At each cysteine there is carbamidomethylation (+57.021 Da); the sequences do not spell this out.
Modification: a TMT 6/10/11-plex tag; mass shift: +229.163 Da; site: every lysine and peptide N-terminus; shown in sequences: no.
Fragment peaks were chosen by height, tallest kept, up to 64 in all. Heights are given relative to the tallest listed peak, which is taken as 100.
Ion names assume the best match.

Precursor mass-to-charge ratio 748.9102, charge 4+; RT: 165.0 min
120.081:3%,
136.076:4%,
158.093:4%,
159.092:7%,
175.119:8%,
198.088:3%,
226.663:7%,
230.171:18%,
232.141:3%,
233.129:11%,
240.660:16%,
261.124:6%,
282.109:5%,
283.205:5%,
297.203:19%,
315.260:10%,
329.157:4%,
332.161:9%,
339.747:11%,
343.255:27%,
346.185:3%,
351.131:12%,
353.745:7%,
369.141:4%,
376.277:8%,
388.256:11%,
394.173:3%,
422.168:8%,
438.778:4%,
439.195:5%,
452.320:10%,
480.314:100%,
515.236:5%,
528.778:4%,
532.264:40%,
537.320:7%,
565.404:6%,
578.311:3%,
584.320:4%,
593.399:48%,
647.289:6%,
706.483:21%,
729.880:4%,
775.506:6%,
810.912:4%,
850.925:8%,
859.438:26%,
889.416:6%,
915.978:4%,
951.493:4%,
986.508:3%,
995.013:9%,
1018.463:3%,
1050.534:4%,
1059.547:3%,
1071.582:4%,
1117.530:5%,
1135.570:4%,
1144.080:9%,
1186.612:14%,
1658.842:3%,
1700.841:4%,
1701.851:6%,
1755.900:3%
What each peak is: y(1)+ (175.12) | y(2)+ (232.14) | y(3)+ (346.19) | y(4)+ (532.26) | y(5)+ (647.29) | y(7)+ (889.42) | y(8)+ (1018.46) | y(9)+ (1117.53) | y(13)++ (810.91) | y(14)++ (859.44) | y(15)++ (915.98) | y(16)++ (951.49) | y(17)++ (995.01) | y(20)++ (1144.08) | b(1)+ (343.26) | b(2)+ (480.31) | b(2)++ (240.66) | b(3)+ (593.40) | b(3)++ (297.20) | b(4)+ (706.48) | b(4)++ (353.75) | b(5)+ (775.51) | b(5)++ (388.26) | b(6)++ (438.78) | y(1)-NH3+ (158.09) | y(3)-NH3+ (329.16) | y(4)-NH3+ (515.24) | y(14)-NH3+ (1700.84) | y(14)-NH3++ (850.93) | y(17)-NH3++ (986.51) | y(18)-NH3++ (1050.53) | y(20)-NH3++ (1135.57) | b(8)-H2O++ (537.32) | a(1)+ (315.26) | a(2)+ (452.32) | a(3)+ (565.40) | internal PY-CO (233.13) | internal PY (261.12) | internal PYA (332.16) | imm(Y) (136.08) | imm(W) (159.09) | intact tag (230.17) | y(14)-NH3+ isotope (1701.85)
Candidate: IHLIS(-h2o)TQSAIPYALRVELEDWNGR [85%]
Modified residues: dehydration on S5; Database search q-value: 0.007; Taxon: Homo sapiens; Measured neutral mass: 2991.612 Da; Order not shown by the fragments: Y12-R15, L18-E19

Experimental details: Species of origin: Homo sapiens. Recorded for this sample: material: lung tissue; clinical group: never-smoker lung adenocarcinoma without EGFR or ALK alteration; extract: tryptic peptides, high-pH reversed-phase fraction, global proteome; fraction: 6. Proteins were subjected to digestion with trypsin. Acquired on Q Exactive with HCD.